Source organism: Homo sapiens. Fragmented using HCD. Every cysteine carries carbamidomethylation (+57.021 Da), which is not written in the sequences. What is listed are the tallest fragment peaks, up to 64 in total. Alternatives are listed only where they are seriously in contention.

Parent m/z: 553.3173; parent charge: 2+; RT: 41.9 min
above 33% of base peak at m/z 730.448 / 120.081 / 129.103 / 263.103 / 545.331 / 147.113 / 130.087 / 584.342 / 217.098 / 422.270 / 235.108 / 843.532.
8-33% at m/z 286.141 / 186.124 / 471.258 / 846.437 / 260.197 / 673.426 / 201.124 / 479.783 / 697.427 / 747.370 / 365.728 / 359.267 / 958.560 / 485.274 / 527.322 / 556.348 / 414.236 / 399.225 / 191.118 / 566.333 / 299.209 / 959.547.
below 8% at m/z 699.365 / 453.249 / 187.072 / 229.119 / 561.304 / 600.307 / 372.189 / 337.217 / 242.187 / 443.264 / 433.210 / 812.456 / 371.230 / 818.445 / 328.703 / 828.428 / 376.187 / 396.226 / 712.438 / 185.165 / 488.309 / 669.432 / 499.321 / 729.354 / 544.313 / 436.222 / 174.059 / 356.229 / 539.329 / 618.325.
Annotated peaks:
y1 +K	147.113
y2 +I	260.197
y3 +V	359.267
y4 +E	488.309
y5 +G	545.331
y6 +K	673.426
y6++	337.217
y7 +G	730.448
y7++	365.728
y8 +L	843.532
y8++	422.270
y9 +D	958.560
y9++	479.783
b2 +FD	263.103
b3 +L	376.187
b4 +G	433.210
b5 +K	561.304
b6 +G	618.325
b7 +E	747.370
b8 +V	846.437
y1-H2O	129.103
y1-NH3	130.087
y2-H2O	242.187
y5-H2O	527.322
y6-NH3++	328.703
y7-H2O	712.438
b7-H2O	729.354
b8-H2O	828.428
b9-H2O++	471.258
a2	235.108
a8	818.445
precursor-H2O++	544.313
GK internal	186.124
GE internal	187.072
DL-CO internal	201.124
DL internal	229.119
DLG internal	286.141
LGK internal	299.209
LGKG internal	356.229
GKGE internal	372.189
GEVI internal	399.225
DLGK internal	414.236
Imm-F	120.081
Possible sequences:
1) FDLGKGEVIK - 99%
Modifications: none | Chemical formula: C51H84N12O15 | Monoisotopic mass: 1104.6179 Da | Share of listed intensity explained: 81% | Protein match: Peptidyl-prolyl cis-trans isomerase FKBP4 (FKBP4, Q02790) | Residues: 79-88 | Taxon: Homo sapiens | Observed mass: 1104.620 Da | Stretches of unproven order: none